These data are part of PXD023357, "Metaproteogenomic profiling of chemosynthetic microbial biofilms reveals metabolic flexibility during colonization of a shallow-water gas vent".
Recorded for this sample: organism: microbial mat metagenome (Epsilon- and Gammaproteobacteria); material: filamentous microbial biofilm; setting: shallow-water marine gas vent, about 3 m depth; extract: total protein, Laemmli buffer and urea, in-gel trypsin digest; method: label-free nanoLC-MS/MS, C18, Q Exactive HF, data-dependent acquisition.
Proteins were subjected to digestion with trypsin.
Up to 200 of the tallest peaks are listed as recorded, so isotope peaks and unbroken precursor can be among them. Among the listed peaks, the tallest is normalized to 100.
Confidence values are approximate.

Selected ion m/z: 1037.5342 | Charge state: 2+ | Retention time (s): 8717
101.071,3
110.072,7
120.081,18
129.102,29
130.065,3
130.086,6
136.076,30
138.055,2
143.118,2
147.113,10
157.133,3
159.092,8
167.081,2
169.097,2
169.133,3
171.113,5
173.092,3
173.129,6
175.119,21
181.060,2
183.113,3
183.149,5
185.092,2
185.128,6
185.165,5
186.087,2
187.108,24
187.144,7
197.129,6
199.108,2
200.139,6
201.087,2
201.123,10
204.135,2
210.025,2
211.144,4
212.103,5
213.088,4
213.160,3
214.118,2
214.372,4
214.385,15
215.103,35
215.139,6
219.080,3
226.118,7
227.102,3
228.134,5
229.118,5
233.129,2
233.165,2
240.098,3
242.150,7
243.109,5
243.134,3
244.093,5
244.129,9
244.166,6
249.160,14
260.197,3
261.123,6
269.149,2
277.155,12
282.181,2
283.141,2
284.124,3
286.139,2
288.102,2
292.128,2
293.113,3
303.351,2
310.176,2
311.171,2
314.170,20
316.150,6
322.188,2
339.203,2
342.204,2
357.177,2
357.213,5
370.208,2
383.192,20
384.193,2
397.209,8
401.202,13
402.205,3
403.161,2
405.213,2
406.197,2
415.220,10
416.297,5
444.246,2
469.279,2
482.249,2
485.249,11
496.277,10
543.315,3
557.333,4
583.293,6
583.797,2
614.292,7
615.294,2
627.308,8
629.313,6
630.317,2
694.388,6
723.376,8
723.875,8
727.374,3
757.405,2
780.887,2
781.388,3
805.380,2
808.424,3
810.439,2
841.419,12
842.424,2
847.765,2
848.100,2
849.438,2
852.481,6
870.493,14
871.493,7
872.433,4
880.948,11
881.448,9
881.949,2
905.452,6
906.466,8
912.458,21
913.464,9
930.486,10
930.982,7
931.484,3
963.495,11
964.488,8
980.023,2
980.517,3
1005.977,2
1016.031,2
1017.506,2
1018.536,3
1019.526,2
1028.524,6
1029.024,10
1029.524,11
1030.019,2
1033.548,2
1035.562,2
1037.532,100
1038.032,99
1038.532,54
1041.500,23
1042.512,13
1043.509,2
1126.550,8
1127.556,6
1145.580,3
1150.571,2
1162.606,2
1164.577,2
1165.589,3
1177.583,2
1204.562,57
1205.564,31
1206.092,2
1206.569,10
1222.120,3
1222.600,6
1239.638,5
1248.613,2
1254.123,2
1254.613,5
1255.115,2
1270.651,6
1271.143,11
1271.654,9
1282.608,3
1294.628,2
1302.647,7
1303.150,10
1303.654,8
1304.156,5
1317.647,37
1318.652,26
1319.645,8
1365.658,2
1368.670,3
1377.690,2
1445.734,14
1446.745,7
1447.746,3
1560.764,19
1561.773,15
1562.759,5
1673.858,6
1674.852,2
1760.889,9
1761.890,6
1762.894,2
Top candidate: DVVSLDKLYEANLEYFR, probability 90%
PTMs: none | Neutral mass: 2073.054 Da | Residues the ladder does not order: none
Identified fragments: 1037.53 -> prec++; 1038.03 -> prec++ M+1; 1204.56 -> y9; 1038.53 -> prec++ M+2; 1317.65 -> y10; 215.10 -> b2; 1205.56 -> y9 M+1; 136.08 -> imm(Y); 1318.65 -> y10 M+1; 187.11 -> a2; 1041.50 -> y8; 912.46 -> y7; 175.12 -> y1; 383.19 -> b4-H2O; 314.17 -> b3; 1560.76 -> y12; 120.08 -> imm(F); 1561.77 -> y12 M+1; 870.49 -> b8; 1445.73 -> y11; 249.16 -> int(LY-CO); 1042.51 -> y8 M+1; 401.20 -> b4; 277.16 -> int(LY); 841.42 -> y6; 1029.52 -> prec-NH3++ M+1; 485.25 -> y3; 880.95 -> y14++; 1206.57 -> y9 M+2; 1029.02 -> prec-NH3++; 415.22 -> int(VSLD); 201.12 -> int(SL); 496.28 -> b5-H2O; 930.49 -> y15++; 913.46 -> y7 M+1; 881.45 -> y14++ M+1; 244.13 -> int(DK); 1760.89 -> y14; 1319.65 -> y10 M+2; 723.88 -> y11++ M+1; 723.38 -> y11++; 930.98 -> y15++ M+1; 614.29 -> y4; 1446.75 -> y11 M+1; 871.49 -> b8 M+1; 1028.52 -> prec-H2O++; 215.14 -> int(LE-CO); 629.31 -> b6; 1761.89 -> y14 M+1; 316.15 -> int(SLD); 852.48 -> b8-H2O; 173.13 -> int(SL-CO); 200.14 -> int(NL-CO); 1673.86 -> y13; 228.13 -> int(NL); 357.21 -> int(LDK); 229.12 -> int(LD); 872.43 -> y14-NH3++; 183.11 -> int(SL-H2O); 1447.75 -> y11 M+2; 781.39 -> y12++ M+1; 173.09 -> int(EA-CO); 931.48 -> y15++ M+2; 980.52 -> y16++ M+1; 243.13 -> int(LE); 293.11 -> int(YE); 727.37 -> y5; 1145.58 -> b10-NH3; 402.21 -> b4 M+1; 1674.85 -> y13 M+1; 406.20 -> int(LYE); 322.19 -> y2; 881.95 -> y14++ M+2; 980.02 -> y16++; 630.32 -> b6 M+1; 1162.61 -> b10; 757.41 -> b7; 842.42 -> y6 M+1; 186.09 -> int(AN); 1033.55 -> b9; 780.89 -> y12++; 201.09 -> int(EA); 615.29 -> y4 M+1; 384.19 -> b4-H2O M+1; 1043.51 -> y8 M+2; 357.18 -> int(NLE); 1762.89 -> y14 M+2; 444.25 -> int(SLDK); 1030.02 -> prec-NH3++ M+2